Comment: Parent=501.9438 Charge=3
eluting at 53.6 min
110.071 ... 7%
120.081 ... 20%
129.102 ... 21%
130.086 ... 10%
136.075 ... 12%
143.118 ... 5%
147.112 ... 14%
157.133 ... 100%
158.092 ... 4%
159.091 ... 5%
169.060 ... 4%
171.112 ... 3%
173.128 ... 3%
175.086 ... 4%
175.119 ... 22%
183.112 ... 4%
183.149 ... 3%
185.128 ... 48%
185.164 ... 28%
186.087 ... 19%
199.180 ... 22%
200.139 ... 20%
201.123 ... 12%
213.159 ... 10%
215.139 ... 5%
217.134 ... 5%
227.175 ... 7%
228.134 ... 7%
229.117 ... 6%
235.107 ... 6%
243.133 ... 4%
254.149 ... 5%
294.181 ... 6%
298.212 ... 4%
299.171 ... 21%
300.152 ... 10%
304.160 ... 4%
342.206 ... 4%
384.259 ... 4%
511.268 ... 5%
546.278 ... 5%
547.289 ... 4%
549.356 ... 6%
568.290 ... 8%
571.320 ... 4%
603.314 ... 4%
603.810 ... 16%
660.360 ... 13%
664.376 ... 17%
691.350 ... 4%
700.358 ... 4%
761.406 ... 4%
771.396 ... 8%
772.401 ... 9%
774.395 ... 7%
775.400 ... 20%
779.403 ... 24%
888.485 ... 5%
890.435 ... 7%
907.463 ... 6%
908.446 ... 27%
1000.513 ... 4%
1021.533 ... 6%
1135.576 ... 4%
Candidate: ALLANIEN(deam)DRVFK
How sure: secure, 99%
Formula: C67H110N18O21
Precursor mass error: +0.2 ppm
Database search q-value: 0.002
Neutral mass: 1502.810 Da
Residues whose order the peaks leave open: A1-L2, R10-V11
Matched peaks: immonium F at 120.081, y1-H2O at 129.102, y1-NH3 at 130.086, y1 at 147.112, a2 at 157.133, AN-CO internal at 158.092, b2 at 185.128, AN internal at 186.087, LL-CO internal at 199.180, NI-CO internal at 200.139, IE-CO internal at 215.139, LL internal at 227.175, NI internal at 228.134, IE internal at 243.133, y2 at 294.181, b3 at 298.212, LAN internal at 299.171, y8++ at 511.268, b10-H2O++ at 547.289, y4 at 549.356, y9++ at 568.290, y10++ at 603.810, y5 at 664.376, y6 at 779.403, y7-H2O at 890.435, y7 at 908.446, y8 at 1021.533, y9 at 1135.576

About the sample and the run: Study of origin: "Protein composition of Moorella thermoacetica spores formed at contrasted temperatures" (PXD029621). Origin (species): Moorella thermoacetica ATCC 39073. Sample conditions: strain: ATCC 39073; material: spores; treatment: sporulation at 55 °C; medium: meat liver agar; extract: total spore protein extract. Peptides were generated by digestion with trypsin. Spectra from Exactive Plus, fragmentation method HCD.